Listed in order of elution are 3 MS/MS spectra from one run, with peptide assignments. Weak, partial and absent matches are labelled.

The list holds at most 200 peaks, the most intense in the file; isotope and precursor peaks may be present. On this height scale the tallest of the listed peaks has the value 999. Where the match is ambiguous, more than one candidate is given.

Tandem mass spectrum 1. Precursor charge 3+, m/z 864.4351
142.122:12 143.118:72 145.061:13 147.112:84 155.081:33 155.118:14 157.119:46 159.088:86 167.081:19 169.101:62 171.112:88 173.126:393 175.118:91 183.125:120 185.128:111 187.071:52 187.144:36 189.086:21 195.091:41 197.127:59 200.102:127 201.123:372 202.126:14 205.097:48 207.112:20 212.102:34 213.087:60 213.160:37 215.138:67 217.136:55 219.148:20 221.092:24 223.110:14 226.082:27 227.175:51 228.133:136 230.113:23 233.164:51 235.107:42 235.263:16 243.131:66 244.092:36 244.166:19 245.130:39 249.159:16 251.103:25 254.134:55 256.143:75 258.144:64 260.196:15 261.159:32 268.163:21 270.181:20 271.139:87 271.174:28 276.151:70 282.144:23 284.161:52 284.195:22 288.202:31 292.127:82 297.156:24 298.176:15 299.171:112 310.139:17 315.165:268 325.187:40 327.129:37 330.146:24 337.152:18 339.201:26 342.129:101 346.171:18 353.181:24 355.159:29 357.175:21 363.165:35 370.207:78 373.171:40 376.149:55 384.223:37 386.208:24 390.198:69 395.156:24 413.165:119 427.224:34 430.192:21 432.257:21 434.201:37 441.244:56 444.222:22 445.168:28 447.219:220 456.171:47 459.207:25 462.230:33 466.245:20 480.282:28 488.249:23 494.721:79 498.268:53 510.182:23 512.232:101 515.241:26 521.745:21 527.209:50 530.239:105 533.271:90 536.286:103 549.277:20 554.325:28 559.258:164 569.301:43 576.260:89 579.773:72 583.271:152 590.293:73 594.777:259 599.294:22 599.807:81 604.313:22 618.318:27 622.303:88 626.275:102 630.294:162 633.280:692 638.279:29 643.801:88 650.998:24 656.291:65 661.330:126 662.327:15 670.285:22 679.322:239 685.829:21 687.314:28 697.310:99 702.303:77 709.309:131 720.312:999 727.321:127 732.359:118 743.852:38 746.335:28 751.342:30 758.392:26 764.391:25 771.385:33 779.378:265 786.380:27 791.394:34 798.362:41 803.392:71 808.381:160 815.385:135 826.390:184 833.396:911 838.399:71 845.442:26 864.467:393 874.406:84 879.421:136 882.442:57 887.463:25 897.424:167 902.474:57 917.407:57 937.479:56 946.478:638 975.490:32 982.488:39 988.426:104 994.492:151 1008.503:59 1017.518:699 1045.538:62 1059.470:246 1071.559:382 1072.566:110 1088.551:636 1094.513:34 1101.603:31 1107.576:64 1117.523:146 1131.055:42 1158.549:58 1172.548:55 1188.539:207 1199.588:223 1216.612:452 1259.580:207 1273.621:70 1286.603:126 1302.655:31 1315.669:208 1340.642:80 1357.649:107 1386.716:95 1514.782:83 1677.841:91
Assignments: none made
Assignment: none found

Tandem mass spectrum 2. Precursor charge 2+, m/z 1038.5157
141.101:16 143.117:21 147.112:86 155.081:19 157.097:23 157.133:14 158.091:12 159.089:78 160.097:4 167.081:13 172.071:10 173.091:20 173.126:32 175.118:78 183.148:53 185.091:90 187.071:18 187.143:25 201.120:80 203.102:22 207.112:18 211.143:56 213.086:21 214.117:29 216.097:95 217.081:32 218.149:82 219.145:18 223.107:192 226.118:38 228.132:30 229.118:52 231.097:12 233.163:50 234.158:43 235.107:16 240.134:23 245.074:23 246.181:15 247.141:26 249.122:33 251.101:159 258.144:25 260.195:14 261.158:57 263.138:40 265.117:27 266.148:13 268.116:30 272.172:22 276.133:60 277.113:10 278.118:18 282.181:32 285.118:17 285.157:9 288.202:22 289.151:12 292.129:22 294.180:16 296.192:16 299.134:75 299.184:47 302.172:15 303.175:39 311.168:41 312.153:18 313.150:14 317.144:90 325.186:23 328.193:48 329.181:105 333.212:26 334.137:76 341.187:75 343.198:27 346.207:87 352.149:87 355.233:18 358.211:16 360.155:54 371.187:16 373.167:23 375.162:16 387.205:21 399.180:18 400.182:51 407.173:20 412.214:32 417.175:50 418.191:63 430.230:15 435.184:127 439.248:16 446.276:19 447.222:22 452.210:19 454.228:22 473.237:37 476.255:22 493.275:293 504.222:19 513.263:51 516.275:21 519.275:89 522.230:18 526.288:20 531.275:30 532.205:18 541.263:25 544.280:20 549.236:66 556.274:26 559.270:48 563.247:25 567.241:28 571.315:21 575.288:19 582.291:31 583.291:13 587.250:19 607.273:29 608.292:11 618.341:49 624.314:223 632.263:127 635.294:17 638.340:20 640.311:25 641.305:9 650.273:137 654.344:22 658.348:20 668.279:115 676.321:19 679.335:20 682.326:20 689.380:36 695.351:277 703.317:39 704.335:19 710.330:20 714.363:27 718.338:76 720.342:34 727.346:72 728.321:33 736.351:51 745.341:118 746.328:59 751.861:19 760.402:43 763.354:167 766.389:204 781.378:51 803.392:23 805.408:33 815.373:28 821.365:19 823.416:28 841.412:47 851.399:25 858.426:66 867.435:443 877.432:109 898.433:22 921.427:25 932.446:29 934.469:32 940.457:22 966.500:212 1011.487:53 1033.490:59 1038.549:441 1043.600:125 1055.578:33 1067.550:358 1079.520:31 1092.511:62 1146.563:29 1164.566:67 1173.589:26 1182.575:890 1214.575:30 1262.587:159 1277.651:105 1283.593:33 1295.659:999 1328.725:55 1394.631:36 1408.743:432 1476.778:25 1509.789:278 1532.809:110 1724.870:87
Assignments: none made
Assignment: no peptide assigned

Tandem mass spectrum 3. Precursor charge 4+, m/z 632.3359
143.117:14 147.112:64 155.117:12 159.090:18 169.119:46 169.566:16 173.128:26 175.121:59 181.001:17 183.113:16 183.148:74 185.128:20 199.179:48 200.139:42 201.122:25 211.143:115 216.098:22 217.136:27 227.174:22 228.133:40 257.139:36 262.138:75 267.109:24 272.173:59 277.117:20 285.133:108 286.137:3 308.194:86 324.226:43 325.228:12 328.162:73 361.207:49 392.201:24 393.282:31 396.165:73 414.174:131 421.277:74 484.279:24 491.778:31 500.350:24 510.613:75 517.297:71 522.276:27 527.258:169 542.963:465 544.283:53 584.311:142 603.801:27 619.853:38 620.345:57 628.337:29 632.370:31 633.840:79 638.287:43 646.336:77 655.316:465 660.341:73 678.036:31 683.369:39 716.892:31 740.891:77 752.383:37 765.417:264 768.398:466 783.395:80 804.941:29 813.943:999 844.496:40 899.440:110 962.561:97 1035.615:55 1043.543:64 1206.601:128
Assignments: none made
Assignment: no reliable match

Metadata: Taxon: Arabidopsis thaliana. The sample: strain: PSB-D; material: cell suspension culture. Protein cleavage by trypsin. Spectra were acquired on Q Exactive.